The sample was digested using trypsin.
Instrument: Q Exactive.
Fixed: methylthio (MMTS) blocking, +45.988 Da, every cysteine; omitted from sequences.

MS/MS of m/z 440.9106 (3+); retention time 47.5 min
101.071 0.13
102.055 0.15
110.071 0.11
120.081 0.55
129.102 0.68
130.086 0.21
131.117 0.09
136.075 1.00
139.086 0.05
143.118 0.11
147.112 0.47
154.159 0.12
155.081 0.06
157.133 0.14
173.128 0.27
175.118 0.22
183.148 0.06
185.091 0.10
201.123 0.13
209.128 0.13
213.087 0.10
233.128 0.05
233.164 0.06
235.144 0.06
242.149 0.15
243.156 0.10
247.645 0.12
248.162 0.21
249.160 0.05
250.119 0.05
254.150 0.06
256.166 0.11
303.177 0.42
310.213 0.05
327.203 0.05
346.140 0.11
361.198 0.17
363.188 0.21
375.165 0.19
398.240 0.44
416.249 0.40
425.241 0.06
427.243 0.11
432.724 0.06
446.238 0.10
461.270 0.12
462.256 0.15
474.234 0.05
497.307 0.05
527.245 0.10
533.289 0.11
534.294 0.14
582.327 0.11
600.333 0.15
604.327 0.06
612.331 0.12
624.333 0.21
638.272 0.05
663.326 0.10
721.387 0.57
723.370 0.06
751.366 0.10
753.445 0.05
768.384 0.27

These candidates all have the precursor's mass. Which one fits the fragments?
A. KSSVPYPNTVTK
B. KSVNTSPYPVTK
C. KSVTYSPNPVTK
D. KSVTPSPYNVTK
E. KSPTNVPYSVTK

D, sequence KSVTPSPYNVTK.

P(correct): 99%
Ions assigned: {"y(1)+": 147.112, "y(2)+": 248.162, "y(4)+": 461.270, "y(5)+": 624.333, "y(6)+": 721.387, "y(6)++": 361.198, "b(4)+": 416.249, "b(6)+": 600.333, "y(1)-H2O+": 129.102, "y(1)-NH3+": 130.086, "b(4)-H2O+": 398.240, "b(6)-H2O+": 582.327, "int. PYN": 375.165, "int. PYNV": 474.234, "Imm-Y": 136.075}